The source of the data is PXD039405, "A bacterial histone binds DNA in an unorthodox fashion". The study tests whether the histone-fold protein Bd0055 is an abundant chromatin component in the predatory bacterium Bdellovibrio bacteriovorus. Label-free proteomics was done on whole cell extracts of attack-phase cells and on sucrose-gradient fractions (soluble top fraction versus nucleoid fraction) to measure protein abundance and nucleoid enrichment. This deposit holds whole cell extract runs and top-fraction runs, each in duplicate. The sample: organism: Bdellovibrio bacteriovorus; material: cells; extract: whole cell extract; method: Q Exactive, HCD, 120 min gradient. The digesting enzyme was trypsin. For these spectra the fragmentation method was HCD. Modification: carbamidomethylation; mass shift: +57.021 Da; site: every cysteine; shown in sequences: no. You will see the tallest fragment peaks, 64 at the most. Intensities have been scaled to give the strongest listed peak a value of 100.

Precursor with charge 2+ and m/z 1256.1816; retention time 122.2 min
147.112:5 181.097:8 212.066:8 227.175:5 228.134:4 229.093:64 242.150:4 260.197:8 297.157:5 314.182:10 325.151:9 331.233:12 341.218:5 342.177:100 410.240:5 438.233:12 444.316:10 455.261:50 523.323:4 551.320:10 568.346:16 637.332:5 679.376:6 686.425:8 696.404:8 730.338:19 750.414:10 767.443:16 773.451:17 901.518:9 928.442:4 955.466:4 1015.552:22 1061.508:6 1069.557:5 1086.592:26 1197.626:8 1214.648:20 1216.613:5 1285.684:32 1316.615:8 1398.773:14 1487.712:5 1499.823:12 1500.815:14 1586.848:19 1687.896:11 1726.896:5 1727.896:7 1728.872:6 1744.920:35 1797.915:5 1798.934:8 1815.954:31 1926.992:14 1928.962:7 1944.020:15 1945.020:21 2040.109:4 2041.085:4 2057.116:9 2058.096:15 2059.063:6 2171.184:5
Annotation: 147.112 [y1] | 260.197 [y2] | 331.233 [y3] | 444.316 [y4] | 686.425 [y6] | 773.451 [y7] | 901.518 [y8] | 1015.552 [y9] | 1086.592 [y10] | 1214.648 [y11] | 1285.684 [y12] | 1398.773 [y13] | 1499.823 [y14] | 750.414 [y14^2] | 1586.848 [y15] | 1687.896 [y16] | 1744.920 [y17] | 1815.954 [y18] | 1944.020 [y19] | 2057.116 [y20] | 229.093 [b2] | 342.177 [b3] | 455.261 [b4] | 568.346 [b5] | 696.404 [b6] | 767.443 [b7] | 1069.557 [y10-NH3] | 1197.626 [y11-NH3] | 1726.896 [y17-H2O] | 1727.896 [y17-NH3] | 1798.934 [y18-NH3] | 1926.992 [y19-NH3] | 212.066 [b2-NH3] | 325.151 [b3-NH3] | 438.233 [b4-NH3] | 551.320 [b5-NH3] | 679.376 [b6-NH3] | 314.182 [a3] | 227.175 [IL internal] | 228.134 [NI internal] | 242.150 [LQ internal] | 341.218 [NIL internal] | 1500.815 [y14 13C] | 1945.020 [y19 13C]
Peptide candidates:
  NNILLQAGTSTLAQANQSNQLALK 99%
Modified residues: none
Elemental formula: C106H183N33O37
Theoretical neutral mass: 2510.3453 Da